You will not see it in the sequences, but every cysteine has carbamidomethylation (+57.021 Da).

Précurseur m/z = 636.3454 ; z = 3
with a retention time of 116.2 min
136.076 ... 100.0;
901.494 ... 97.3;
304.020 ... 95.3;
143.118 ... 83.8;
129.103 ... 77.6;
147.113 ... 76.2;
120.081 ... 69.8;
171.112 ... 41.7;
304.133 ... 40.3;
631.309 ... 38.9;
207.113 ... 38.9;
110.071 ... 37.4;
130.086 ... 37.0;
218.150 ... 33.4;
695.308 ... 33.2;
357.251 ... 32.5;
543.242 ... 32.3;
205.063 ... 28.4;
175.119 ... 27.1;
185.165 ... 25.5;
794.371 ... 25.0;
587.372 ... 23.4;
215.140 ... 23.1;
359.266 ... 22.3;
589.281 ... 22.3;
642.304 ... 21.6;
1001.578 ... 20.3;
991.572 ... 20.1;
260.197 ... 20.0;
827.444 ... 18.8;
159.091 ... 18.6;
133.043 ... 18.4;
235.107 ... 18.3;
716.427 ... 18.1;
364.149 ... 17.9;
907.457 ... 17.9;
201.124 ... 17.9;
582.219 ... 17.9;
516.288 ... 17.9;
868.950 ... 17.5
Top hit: M[Oxidation]GVIVDYLVGQEEVVIK
Probability: 99%
Lower-ranked matches: none found
Molecular formula: C86H143N19O27S; Intensity explained: 46%; Bond coverage: 12 of 16; From protein: histidine kinase (cheA, A0AAI8QHY6); Residues: 586-602; Observed mass: 1906.014 Da; Order not fixed by the main ion series: M1-G2, I4-V5, G10-Q11, E13-V14
Explained peaks: 129.103: y1-H2O, 130.086: y1-NH3, 136.076: immonium Y, 147.113: y1, 205.063: b2, 260.197: y2, 304.133: b3, 359.266: y3, 516.288: b5, 587.372: y5, 631.309: b6, 716.427: y6, 794.371: b7, 827.444: y7-NH3, 901.494: y8, 907.457: b8

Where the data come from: The biological source of the sample is Helicobacter cinaedi CCUG 18818 = ATCC BAA-847. The sample: strain: ATCC BAA-847. Proteins were subjected to digestion with trypsin. Spectrometer: Q Exactive HF.